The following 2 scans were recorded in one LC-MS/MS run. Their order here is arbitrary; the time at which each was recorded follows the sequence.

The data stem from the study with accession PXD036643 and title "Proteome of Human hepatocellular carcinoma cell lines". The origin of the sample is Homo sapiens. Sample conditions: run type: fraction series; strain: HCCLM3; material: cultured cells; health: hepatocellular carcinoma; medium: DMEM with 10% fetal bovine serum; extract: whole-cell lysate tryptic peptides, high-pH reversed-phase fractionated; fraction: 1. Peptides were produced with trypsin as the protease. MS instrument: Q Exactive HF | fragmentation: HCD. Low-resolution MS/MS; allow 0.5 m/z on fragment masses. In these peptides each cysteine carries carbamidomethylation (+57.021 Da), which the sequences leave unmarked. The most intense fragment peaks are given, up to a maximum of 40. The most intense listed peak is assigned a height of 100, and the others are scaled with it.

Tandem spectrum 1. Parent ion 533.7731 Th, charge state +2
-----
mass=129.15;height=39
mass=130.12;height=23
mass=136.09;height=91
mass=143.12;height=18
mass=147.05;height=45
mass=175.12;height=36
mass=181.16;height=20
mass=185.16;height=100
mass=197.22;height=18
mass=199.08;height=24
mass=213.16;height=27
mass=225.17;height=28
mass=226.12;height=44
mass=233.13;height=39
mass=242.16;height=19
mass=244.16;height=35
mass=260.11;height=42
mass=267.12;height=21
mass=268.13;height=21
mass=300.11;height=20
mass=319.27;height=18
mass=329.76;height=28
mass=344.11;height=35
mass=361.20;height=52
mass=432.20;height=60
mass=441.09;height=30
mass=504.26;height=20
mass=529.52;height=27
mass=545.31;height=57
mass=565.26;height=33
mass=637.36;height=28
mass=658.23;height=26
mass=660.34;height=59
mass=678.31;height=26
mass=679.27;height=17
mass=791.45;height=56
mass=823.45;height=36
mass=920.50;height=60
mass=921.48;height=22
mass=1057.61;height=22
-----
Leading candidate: ENYDLATLK
Estimated confidence: confident
Alternatives: none
Matched peaks:
-----
mass=129.15;height=39 <y1-H2O>
mass=130.12;height=23 <n/a>
mass=136.09;height=91 <imm. Y>
mass=143.12;height=18 <n/a>
mass=147.05;height=45 <y1>
mass=175.12;height=36 <n/a>
mass=181.16;height=20 <n/a>
mass=185.16;height=100 <n/a>
mass=197.22;height=18 <n/a>
mass=199.08;height=24 <n/a>
mass=213.16;height=27 <n/a>
mass=225.17;height=28 <n/a>
mass=226.12;height=44 <b2-H2O>
mass=233.13;height=39 <n/a>
mass=242.16;height=19 <y2-H2O>
mass=244.16;height=35 <b2>
mass=260.11;height=42 <y2>
mass=267.12;height=21 <n/a>
mass=268.13;height=21 <n/a>
mass=300.11;height=20 <n/a>
mass=319.27;height=18 <n/a>
mass=329.76;height=28 <n/a>
mass=344.11;height=35 <n/a>
mass=361.20;height=52 <y3>
mass=432.20;height=60 <y4>
mass=441.09;height=30 <n/a>
mass=504.26;height=20 <n/a>
mass=529.52;height=27 <n/a>
mass=545.31;height=57 <y5>
mass=565.26;height=33 <n/a>
mass=637.36;height=28 <n/a>
mass=658.23;height=26 <n/a>
mass=660.34;height=59 <y6>
mass=678.31;height=26 <a6>
mass=679.27;height=17 <n/a>
mass=791.45;height=56 <n/a>
mass=823.45;height=36 <y7>
mass=920.50;height=60 <b8>
mass=921.48;height=22 <b8+i>
mass=1057.61;height=22 <n/a>
-----
Retention time: 42.2 min

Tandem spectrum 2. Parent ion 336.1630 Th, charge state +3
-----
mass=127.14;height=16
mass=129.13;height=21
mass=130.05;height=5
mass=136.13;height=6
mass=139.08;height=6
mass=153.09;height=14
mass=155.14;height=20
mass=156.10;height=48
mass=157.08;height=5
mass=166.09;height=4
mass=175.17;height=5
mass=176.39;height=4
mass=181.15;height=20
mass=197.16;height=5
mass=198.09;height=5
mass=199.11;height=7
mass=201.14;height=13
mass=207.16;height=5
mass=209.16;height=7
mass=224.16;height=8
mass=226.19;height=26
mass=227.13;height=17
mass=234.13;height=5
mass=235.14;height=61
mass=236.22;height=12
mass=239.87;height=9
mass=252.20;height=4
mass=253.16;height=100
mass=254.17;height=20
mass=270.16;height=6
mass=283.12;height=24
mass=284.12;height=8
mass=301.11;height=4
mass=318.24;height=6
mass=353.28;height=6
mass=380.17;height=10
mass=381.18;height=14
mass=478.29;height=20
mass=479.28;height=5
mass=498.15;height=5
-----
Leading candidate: QDGPMPKPH
Estimated confidence: confident
Alternatives: none
Matched peaks:
-----
mass=127.14;height=16 <y2^2>
mass=129.13;height=21 <n/a>
mass=130.05;height=5 <n/a>
mass=136.13;height=6 <n/a>
mass=139.08;height=6 <n/a>
mass=153.09;height=14 <n/a>
mass=155.14;height=20 <n/a>
mass=156.10;height=48 <y1>
mass=157.08;height=5 <n/a>
mass=166.09;height=4 <n/a>
mass=175.17;height=5 <n/a>
mass=176.39;height=4 <n/a>
mass=181.15;height=20 <n/a>
mass=197.16;height=5 <n/a>
mass=198.09;height=5 <n/a>
mass=199.11;height=7 <n/a>
mass=201.14;height=13 <n/a>
mass=207.16;height=5 <n/a>
mass=209.16;height=7 <n/a>
mass=224.16;height=8 <n/a>
mass=226.19;height=26 <b2-H2O>
mass=227.13;height=17 <n/a>
mass=234.13;height=5 <n/a>
mass=235.14;height=61 <y2-H2O>
mass=236.22;height=12 <n/a>
mass=239.87;height=9 <y4^2>
mass=252.20;height=4 <n/a>
mass=253.16;height=100 <y2>
mass=254.17;height=20 <n/a>
mass=270.16;height=6 <n/a>
mass=283.12;height=24 <b3-H2O>
mass=284.12;height=8 <n/a>
mass=301.11;height=4 <b3>
mass=318.24;height=6 <n/a>
mass=353.28;height=6 <n/a>
mass=380.17;height=10 <b4-H2O>
mass=381.18;height=14 <y3>
mass=478.29;height=20 <y4>
mass=479.28;height=5 <y4+i>
mass=498.15;height=5 <n/a>
-----
Retention time: 14.5 min